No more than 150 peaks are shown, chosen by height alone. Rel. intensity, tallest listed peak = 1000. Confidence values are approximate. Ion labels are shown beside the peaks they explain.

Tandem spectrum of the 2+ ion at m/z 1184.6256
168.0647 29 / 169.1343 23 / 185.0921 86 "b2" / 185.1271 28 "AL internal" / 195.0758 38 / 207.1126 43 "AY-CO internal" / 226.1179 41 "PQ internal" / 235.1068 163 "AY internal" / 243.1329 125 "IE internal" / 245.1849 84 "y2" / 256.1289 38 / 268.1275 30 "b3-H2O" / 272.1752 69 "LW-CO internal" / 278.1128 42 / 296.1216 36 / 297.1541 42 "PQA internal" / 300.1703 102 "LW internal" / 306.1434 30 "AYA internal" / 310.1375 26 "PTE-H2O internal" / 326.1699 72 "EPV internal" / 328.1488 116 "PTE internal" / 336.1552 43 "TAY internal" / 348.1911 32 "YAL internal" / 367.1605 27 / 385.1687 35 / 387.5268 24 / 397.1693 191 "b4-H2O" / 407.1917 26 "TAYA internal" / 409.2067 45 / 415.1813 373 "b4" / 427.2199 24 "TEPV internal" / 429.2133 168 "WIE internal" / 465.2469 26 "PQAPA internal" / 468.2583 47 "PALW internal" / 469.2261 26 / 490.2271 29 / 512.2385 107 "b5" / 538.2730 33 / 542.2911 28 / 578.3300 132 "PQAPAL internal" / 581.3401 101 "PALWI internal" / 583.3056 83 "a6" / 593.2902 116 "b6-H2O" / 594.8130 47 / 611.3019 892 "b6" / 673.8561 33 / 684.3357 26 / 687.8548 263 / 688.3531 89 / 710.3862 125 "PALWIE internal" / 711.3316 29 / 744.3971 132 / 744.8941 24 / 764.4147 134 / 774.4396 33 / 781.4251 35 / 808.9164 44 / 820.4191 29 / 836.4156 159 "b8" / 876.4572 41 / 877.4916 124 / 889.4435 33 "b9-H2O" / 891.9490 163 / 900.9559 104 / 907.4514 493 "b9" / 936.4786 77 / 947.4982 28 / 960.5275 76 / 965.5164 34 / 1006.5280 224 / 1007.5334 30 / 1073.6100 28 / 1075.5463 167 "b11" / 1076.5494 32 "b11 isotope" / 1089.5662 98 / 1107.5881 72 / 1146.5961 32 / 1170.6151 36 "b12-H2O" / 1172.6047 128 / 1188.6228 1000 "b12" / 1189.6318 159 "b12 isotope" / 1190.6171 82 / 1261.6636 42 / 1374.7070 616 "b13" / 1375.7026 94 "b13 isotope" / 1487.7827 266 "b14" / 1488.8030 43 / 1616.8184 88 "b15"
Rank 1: SPTEPVPQAPALWIETTAYALL [fairly confident, 95%]
Chemical formula: C111H170N24O33
Monoisotopic mass: 2367.2362 Da
Explained intensity: 70%
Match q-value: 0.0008
Termini: one end was not made by the enzyme

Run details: Cleavage enzyme: trypsin. Data were collected on Q Exactive Plus.